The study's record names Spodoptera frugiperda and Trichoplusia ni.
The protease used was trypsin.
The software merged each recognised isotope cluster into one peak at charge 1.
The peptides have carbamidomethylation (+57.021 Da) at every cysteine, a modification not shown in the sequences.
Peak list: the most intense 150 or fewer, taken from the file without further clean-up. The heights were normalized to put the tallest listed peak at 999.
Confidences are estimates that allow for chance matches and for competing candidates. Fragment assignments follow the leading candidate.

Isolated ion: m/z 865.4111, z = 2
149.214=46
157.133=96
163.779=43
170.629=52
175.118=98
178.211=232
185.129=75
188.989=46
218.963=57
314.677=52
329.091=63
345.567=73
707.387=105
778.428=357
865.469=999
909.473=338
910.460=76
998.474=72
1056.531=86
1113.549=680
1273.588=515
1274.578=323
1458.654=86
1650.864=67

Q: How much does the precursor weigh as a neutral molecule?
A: Neutral mass = 2 × (m/z − 1.00728) = 1728.808 Da.

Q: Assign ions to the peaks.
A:
175.118	y1
707.387	y6
778.428	y7
909.473	y8
1056.531	y9
1113.549	y10
1273.588	y11
1458.654	y13
185.129	b2
157.133	a2

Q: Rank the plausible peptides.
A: ALSGQCGFMAANLYAR, probability 0.99

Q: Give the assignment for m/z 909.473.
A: The m/z 909.473 peak is y8, meaning the last 8 residues (MAANLYAR), charge 1+.

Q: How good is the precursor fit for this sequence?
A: Theoretical m/z 865.4111; mass error 0.0 ppm.